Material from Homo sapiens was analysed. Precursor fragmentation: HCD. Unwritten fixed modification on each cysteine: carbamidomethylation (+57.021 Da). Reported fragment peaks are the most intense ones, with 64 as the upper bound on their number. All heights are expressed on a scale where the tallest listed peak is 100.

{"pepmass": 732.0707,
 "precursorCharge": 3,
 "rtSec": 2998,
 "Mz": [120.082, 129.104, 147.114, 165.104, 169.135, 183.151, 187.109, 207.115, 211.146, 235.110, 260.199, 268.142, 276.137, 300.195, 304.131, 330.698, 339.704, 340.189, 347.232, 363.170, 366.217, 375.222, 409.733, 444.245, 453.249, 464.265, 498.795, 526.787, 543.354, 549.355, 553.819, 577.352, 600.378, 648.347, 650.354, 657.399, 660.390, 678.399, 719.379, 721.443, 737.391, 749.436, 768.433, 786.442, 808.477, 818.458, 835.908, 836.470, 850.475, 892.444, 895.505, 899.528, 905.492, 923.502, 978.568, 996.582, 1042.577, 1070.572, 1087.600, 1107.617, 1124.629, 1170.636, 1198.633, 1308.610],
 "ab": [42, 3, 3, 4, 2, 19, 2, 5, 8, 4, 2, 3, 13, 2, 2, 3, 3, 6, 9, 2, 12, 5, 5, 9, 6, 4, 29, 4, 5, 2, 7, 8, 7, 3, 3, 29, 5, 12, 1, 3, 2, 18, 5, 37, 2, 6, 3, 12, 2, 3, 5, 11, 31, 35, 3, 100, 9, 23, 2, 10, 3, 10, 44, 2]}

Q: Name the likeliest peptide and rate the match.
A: (pyro)-QRPVLTASSFQPIEGGPVSLK - secure, 99%

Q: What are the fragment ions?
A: 147.114 y1 | 260.199 y2 | 347.232 y3 | 543.354 y5 | 600.378 y6 | 657.399 y7 | 786.442 y8 | 899.528 y9 | 996.582 y10 | 498.795 y10++ | 268.142 b2 | 464.265 b4 | 577.352 b5 | 678.399 b6 | 339.704 b6++ | 749.436 b7 | 375.222 b7++ | 836.470 b8 | 923.502 b9 | 1070.572 b10 | 1198.633 b11 | 648.347 b12++ | 129.104 y1-H2O | 768.433 y8-H2O | 978.568 y10-H2O | 1107.617 y11-NH3 | 553.819 y11-H2O++ | 660.390 b6-H2O | 330.698 b6-H2O++ | 366.217 b7-H2O++ | 818.458 b8-H2O | 409.733 b8-H2O++ | 905.492 b9-H2O | 453.249 b9-H2O++ | 526.787 b10-H2O++ | 549.355 a5 | 721.443 a7 | 808.477 a8 | 895.505 a9 | 1042.577 a10 | 1170.636 a11 | 183.151 int PI-CO | 187.109 int VS | 207.115 int SF-CO | 211.146 int PI | 235.110 int SF | 276.137 int FQ | 300.195 int VSL | 340.189 int PIE | 363.170 int SFQ | 120.082 Imm-F

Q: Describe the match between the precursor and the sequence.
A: The error is +5.0 ppm relative to the theoretical m/z of 732.0671.

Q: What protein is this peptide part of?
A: Fc receptor-like protein 2 (FCRL2, Q96LA5), residues 107 to 127.

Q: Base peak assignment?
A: The ion at m/z 996.582 is y10, corresponding to the last 10 residues (PIEGGPVSLK), charge 1+.

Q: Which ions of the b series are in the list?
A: b2, b4, b5, b6, b7, b8, b9, b10, b11 and b12.